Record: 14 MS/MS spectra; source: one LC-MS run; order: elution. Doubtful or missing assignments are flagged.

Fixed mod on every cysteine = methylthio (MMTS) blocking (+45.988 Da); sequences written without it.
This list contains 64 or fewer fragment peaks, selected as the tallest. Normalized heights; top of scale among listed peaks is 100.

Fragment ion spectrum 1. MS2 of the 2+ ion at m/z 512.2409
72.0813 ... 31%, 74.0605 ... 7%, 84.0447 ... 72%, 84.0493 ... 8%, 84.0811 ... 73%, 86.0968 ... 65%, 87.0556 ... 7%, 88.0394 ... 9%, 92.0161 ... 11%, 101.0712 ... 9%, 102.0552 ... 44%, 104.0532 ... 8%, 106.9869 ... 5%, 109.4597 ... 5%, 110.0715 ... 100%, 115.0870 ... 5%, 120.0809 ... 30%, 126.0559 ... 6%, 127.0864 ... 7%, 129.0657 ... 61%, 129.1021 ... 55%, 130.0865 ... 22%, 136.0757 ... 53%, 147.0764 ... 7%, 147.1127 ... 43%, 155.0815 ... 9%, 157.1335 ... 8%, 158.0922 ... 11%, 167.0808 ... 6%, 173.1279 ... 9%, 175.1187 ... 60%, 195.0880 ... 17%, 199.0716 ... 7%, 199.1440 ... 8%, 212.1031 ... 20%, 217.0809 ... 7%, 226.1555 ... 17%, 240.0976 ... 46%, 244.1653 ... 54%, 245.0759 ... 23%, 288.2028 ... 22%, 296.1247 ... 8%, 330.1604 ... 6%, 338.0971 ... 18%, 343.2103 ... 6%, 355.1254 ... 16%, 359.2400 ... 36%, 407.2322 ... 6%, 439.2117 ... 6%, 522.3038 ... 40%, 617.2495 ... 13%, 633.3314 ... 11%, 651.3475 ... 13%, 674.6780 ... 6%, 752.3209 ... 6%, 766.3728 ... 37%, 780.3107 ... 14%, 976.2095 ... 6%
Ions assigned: -
Possible peptides: no reliable match
Observed mass: 1022.467 Da

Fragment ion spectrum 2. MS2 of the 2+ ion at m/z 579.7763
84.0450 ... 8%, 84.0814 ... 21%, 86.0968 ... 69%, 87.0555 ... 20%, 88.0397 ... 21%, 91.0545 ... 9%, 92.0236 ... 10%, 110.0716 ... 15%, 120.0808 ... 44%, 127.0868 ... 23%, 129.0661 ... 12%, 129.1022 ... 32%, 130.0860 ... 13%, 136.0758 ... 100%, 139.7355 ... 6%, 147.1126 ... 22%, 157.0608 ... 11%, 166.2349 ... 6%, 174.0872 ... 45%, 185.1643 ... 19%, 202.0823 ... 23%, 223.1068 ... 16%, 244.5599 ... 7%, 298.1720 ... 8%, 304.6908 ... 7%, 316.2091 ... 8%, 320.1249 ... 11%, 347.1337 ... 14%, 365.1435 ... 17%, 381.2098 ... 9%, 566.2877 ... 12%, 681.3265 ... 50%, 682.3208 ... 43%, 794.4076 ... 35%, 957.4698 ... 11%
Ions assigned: -
Possible peptides: not identified
Observed mass: 1157.538 Da

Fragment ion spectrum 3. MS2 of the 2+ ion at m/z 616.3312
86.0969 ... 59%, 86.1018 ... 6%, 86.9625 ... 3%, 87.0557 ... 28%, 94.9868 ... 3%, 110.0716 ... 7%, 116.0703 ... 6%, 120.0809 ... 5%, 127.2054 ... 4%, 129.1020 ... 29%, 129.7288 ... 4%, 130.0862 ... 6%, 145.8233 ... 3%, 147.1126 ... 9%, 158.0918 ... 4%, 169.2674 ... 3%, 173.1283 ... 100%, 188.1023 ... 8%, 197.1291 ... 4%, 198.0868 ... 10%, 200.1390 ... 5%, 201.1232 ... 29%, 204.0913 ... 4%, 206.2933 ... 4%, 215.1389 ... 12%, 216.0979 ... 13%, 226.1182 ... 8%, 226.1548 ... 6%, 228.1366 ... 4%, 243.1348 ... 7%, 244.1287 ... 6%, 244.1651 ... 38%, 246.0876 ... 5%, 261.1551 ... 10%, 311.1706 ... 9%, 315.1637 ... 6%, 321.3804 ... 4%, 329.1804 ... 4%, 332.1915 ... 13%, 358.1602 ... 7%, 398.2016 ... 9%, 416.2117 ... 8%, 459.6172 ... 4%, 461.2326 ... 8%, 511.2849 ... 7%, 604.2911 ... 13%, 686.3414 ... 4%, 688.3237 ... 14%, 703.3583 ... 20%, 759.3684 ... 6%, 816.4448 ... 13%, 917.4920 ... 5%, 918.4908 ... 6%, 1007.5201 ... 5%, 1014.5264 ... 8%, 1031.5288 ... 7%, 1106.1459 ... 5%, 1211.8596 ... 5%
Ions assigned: 86.0969 = imm(L/I); 87.0557 = imm(N); 129.1020 = y1-H2O; 130.0862 = y1-NH3; 147.1126 = y1; 173.1283 = a2; 200.1390 = y2-H2O; 201.1232 = b2; 315.1637 = b3; 329.1804 = y3-H2O; 917.4920 = y8; 1014.5264 = b9; 1031.5288 = y9
Possible peptides:
#1 SLNNETILEAK (50%)
Observed mass: 1230.648 Da

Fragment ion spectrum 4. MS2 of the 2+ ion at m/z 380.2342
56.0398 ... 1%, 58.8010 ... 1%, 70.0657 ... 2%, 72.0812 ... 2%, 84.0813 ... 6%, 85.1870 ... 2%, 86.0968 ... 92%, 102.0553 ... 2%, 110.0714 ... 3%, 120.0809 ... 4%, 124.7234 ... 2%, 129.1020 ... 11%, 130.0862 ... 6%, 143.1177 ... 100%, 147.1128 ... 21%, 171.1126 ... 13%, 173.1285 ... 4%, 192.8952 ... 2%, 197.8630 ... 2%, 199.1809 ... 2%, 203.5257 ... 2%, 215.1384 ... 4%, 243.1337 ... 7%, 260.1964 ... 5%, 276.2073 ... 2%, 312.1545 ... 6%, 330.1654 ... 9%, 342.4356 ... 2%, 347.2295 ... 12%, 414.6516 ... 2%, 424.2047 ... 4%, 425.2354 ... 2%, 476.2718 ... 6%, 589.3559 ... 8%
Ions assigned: 84.0813 = imm(K-NH3); 86.0968 = imm(L/I); 102.0553 = imm(E); 129.1020 = y1-H2O; 130.0862 = y1-NH3; 143.1177 = a2; 147.1128 = y1; 171.1126 = b2; 215.1384 = internal LE-CO; 243.1337 = internal LE; 260.1964 = y2; 312.1545 = internal LES-H2O; 330.1654 = internal LES; 347.2295 = y3; 476.2718 = y4; 589.3559 = y5
Possible peptides:
#1 GLLESIK (90%)
Mods: none
Precursor mass error: +0.1 ppm
Explained intensity: 88%
Bond coverage: 5 of 6
Source protein: ATP synthase subunit alpha, mitochondrial-like (LOC108253615, A0A3Q0JCM3)
Observed mass: 758.454 Da

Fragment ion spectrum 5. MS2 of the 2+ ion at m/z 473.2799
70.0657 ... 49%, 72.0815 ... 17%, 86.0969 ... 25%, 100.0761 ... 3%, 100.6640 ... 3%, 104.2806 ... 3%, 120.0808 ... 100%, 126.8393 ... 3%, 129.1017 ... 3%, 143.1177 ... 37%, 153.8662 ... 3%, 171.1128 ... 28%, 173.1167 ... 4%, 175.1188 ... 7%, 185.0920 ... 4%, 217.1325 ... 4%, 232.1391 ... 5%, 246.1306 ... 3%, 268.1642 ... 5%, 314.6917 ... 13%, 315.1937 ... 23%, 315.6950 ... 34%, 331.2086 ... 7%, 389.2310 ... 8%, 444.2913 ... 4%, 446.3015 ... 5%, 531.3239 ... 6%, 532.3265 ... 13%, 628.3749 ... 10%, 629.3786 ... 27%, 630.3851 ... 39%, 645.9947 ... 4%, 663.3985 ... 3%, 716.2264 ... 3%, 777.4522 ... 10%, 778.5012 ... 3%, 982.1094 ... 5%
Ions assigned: -
Possible peptides: none found
Observed mass: 944.545 Da

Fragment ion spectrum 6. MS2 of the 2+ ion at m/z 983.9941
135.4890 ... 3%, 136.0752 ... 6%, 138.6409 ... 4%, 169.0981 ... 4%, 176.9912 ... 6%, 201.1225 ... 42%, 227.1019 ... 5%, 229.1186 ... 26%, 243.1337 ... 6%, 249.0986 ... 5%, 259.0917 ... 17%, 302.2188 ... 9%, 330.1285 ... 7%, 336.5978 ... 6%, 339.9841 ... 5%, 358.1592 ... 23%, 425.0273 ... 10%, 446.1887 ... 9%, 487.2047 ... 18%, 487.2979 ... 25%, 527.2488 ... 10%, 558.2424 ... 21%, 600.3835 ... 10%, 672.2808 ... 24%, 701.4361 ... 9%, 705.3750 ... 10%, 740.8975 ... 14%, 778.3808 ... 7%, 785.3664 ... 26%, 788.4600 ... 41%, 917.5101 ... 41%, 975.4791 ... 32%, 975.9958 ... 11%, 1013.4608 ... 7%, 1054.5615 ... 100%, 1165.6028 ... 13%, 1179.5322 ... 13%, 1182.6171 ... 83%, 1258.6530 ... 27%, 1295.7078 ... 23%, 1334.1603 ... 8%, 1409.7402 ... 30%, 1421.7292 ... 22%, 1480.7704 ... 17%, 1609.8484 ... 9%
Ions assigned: -
Possible peptides: unassigned
Observed mass: 1965.974 Da

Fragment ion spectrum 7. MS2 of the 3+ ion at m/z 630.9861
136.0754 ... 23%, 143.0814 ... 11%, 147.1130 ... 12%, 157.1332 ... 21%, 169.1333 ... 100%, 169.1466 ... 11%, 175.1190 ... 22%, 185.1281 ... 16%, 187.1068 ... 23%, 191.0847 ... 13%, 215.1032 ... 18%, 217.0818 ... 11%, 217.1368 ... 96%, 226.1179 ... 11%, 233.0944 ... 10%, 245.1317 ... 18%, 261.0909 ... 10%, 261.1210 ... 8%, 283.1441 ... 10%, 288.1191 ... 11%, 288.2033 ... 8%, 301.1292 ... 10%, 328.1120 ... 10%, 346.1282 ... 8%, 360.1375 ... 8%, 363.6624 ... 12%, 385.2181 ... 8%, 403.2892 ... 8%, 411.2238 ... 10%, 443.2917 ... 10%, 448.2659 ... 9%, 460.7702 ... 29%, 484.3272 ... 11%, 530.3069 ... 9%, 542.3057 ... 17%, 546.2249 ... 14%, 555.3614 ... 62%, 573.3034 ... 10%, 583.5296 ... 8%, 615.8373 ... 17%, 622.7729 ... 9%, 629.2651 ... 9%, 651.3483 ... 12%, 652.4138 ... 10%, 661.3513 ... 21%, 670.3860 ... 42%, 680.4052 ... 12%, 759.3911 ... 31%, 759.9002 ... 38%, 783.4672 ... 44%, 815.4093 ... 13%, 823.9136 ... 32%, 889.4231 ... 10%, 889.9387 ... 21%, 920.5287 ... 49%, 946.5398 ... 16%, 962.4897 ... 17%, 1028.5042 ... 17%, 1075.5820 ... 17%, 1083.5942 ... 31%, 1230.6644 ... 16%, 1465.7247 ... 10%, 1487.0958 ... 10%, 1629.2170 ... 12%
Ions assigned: -
Possible peptides: unassigned
Observed mass: 1889.936 Da

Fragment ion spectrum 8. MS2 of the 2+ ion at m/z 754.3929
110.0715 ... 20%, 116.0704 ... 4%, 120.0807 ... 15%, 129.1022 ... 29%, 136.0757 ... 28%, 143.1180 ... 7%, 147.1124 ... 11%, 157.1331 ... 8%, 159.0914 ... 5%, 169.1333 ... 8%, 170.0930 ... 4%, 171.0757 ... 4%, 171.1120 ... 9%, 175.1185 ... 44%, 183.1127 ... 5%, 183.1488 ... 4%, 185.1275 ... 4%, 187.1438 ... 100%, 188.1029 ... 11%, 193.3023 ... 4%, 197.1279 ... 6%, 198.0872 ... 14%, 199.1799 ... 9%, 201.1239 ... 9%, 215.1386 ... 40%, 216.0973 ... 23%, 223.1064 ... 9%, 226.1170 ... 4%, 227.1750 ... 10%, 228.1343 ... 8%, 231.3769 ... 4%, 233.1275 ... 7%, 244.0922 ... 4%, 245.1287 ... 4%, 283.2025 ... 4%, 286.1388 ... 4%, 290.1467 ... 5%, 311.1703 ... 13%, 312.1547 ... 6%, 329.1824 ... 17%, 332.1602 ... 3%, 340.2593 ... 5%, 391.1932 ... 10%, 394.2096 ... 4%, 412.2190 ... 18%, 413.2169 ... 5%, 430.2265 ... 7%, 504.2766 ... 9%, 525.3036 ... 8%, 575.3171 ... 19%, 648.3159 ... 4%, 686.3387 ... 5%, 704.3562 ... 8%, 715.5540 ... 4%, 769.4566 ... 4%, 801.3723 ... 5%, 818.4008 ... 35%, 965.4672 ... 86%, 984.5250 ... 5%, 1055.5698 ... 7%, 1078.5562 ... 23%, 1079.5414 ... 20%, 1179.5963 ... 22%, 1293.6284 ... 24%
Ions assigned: 129.1022 = y1-H2O; 147.1124 = y1; 183.1127 = internal IS-H2O; 187.1438 = a2; 188.1029 = internal TN-CO; 197.1279 = b2-H2O; 198.0872 = internal TN-H2O; 201.1239 = internal IS; 215.1386 = b2; 216.0973 = internal TN; 228.1343 = internal NL; 244.0922 = internal EN; 311.1703 = b3-H2O; 312.1547 = b3-NH3; 329.1824 = b3; 412.2190 = b4-H2O; 430.2265 = b4; 525.3036 = b5-H2O; 965.4672 = y8; 1078.5562 = y9; 1179.5963 = y10; 1293.6284 = y11
Possible peptides:
#1 LTNTLDM(+15.99)ISENLK (55%)
Observed mass: 1506.771 Da

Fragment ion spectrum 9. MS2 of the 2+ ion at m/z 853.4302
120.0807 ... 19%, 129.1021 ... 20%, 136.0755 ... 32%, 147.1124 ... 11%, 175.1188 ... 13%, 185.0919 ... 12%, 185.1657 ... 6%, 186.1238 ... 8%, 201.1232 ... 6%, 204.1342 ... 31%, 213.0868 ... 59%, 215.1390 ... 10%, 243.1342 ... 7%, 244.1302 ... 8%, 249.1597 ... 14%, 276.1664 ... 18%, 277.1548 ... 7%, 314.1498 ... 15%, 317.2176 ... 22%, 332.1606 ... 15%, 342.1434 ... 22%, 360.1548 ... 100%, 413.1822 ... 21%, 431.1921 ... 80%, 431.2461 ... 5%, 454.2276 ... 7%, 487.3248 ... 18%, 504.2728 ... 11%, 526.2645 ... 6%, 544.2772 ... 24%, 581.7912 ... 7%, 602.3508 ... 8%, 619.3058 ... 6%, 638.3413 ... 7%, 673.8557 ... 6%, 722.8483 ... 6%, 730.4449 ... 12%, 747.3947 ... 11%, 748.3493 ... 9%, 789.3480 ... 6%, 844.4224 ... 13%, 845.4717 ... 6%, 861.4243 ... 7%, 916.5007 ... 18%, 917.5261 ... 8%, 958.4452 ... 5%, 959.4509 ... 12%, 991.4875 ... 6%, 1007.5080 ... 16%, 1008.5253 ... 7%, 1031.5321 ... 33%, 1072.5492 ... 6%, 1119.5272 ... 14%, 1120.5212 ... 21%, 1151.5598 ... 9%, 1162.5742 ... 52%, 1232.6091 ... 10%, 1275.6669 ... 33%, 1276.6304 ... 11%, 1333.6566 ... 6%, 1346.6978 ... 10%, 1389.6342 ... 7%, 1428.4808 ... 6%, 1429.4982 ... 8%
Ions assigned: -
Possible peptides: unknown
Observed mass: 1704.846 Da

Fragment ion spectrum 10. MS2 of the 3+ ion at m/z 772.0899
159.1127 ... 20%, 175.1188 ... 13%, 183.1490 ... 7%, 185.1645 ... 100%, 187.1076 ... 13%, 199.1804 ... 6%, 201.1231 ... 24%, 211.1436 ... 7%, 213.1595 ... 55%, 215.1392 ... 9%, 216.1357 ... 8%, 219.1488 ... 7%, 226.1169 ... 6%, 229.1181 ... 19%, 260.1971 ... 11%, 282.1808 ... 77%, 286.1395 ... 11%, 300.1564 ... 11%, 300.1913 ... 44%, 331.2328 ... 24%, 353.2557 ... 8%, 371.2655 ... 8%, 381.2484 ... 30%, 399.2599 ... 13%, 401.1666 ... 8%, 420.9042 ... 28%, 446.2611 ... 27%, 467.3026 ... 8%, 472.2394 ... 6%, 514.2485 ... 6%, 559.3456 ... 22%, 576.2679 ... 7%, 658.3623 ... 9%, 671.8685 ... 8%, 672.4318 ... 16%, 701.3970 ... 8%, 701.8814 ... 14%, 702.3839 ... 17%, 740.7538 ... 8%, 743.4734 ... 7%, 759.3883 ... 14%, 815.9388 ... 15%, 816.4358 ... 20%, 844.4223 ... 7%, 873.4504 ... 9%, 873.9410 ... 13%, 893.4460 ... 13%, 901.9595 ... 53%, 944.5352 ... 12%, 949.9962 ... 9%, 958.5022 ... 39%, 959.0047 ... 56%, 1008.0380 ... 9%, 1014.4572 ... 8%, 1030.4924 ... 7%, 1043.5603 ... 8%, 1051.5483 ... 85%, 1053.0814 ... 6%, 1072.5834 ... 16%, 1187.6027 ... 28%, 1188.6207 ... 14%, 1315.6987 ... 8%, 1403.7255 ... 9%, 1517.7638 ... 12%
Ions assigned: -
Possible peptides: none found
Observed mass: 2313.248 Da

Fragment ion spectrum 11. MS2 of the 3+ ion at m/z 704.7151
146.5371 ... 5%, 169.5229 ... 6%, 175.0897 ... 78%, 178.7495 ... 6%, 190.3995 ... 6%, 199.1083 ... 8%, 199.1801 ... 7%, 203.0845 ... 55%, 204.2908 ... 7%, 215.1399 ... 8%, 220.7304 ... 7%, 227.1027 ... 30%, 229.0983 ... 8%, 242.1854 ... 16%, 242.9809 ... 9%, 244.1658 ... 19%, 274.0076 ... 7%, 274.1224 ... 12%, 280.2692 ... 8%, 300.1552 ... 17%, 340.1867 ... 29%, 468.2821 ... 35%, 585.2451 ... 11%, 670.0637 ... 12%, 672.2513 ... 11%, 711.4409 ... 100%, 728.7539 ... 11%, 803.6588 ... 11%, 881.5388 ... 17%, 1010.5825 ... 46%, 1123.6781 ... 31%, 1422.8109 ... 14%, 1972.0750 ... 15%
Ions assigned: -
Possible peptides: not identified
Observed mass: 2111.123 Da

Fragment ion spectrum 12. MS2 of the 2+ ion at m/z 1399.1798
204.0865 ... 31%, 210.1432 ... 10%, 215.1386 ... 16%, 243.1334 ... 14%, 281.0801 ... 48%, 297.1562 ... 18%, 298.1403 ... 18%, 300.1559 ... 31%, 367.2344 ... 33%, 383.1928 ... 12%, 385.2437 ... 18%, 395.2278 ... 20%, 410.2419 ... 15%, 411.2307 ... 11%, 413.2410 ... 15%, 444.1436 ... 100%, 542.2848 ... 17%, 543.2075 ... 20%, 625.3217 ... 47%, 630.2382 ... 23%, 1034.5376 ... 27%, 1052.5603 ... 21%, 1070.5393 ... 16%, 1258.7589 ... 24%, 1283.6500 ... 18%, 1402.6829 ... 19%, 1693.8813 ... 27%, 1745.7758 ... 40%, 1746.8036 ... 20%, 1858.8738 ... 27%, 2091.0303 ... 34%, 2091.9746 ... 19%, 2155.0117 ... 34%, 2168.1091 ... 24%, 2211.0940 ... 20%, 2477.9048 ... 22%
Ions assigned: 215.1386 = a2; 243.1334 = b2; 281.0801 = y2; 297.1562 = internal PAQ; 300.1559 = b3; 385.2437 = a4; 395.2278 = b4-H2O; 410.2419 = internal PAQL; 413.2410 = b4; 444.1436 = y3; 542.2848 = b5; 543.2075 = y4; 625.3217 = b6-H2O; 630.2382 = y5; 1034.5376 = b10-H2O; 1052.5603 = b10; 1745.7758 = y15; 1858.8738 = y16; 2091.0303 = y19-CH4SO; 2155.0117 = y19; 2168.1091 = b20
Possible peptides:
#1 ELGIETPAQLGYDKPELALESVYDM(+15.99) (90%)
Mods: oxidation on M25
Precursor mass error: +1.3 ppm
Explained intensity: 67%
Bond coverage: 11 of 24
Source protein: Cytochrome c oxidase subunit 5A, mitochondrial (LOC103510081, A0A1S4ECN5)
Observed mass: 2796.345 Da

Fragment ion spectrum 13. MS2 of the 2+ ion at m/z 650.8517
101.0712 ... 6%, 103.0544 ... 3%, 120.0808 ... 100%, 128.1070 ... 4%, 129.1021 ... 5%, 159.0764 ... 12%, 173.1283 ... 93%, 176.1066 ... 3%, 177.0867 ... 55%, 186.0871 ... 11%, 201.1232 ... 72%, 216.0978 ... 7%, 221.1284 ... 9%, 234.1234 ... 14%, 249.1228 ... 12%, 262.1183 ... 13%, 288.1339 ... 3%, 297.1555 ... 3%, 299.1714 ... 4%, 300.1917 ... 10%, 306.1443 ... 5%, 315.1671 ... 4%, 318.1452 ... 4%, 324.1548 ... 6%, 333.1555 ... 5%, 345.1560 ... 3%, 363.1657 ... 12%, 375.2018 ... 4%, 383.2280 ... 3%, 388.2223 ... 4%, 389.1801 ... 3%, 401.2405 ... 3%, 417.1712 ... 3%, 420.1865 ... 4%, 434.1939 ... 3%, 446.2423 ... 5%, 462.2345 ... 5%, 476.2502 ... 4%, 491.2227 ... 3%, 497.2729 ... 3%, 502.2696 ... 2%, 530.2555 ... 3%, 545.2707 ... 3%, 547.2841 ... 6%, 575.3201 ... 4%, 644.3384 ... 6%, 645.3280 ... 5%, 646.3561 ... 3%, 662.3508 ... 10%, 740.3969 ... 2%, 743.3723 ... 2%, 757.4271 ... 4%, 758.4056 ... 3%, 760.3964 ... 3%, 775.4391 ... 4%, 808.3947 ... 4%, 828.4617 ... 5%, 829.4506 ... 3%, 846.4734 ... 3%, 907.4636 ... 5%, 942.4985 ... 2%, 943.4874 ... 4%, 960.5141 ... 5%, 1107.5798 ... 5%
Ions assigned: -
Possible peptides: unknown
Observed mass: 1299.689 Da

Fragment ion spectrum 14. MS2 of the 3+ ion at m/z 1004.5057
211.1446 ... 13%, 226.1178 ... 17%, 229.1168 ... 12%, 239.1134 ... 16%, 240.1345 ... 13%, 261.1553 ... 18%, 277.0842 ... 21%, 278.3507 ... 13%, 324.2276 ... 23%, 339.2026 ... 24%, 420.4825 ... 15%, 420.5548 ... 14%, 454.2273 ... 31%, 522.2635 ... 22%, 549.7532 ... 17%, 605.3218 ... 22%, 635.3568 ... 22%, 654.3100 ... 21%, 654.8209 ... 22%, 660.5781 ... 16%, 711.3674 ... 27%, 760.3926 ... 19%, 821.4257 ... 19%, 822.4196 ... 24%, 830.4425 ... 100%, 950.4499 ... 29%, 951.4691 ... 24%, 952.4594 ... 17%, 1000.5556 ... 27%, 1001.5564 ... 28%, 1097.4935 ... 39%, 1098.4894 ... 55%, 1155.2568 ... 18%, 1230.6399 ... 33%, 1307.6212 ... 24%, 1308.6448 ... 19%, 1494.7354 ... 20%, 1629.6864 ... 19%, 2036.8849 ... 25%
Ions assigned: 211.1446 = internal PL; 226.1178 = b4++; 229.1168 = internal LD; 277.0842 = internal EM(+15.99); 324.2276 = internal PLI; 339.2026 = internal IPQ; 454.2273 = internal PQLD; 522.2635 = b5; 605.3218 = y5; 635.3568 = b6; 654.3100 = b12++; 760.3926 = b14++; 821.4257 = b8; 830.4425 = y7; 950.4499 = b9; 1000.5556 = y9; 1001.5564 = y9 M+1; 1097.4935 = b10; 1230.6399 = y11; 1307.6212 = b12
Possible peptides:
#1 AIHEALDAEM(+15.99)PLIVCITEGIPQLDMVK (90%)
Mods: oxidation on M10
Precursor mass error: +2.2 ppm
Explained intensity: 58%
Bond coverage: 12 of 26
Source protein: Succinate--CoA ligase [ADP/GDP-forming] subunit alpha, mitochondrial (LOC103506896, A0A1S3CX11)
Observed mass: 3010.495 Da

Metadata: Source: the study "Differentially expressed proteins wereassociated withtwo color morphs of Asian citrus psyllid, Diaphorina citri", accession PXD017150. Source organism: Diaphorina citri. Whole psyllids cryoground, TCA/acetone precipitation, urea/TEAB resuspension, DTT reduction, MMTS alkylation, trypsin digestion, MCX SPE cleanup; LC-MS/MS on a Q Exactive. Proteolytic enzyme: trypsin. Source instrument: Q Exactive.